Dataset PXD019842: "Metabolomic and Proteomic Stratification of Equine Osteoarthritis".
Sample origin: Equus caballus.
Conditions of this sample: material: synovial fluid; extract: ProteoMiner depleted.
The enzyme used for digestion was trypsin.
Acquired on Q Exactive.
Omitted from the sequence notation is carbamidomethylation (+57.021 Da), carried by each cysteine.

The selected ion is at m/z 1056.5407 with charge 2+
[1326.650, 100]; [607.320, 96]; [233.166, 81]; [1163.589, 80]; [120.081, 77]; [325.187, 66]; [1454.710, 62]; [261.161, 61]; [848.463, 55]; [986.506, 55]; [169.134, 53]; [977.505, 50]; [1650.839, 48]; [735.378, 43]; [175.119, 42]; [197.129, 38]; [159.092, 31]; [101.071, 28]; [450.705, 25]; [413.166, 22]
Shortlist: {"LFSNPVQYWEIQPSTFR": "99%"}
Mods: none
Calculated monoisotopic mass: 2111.0476 Da
Error: +9.1 ppm
Protein: Decorin (DCN, O46542)
Position in protein: 330-346
Termini: one end was not made by the enzyme
Stretches of unproven order: L1-F2, S3-N4, P5-V6, P13-F16
Fragment matches: y1 (175.119), y5 (607.320), y6 (735.378), y7 (848.463), y8 (977.505), y9 (1163.589), y10 (1326.650), y11 (1454.710), y13 (1650.839), b2 (261.161), a2 (233.166), int PV-28 (169.134), int PV (197.129), int PVQ (325.187), imm. Q (101.071), imm. F (120.081), imm. W (159.092)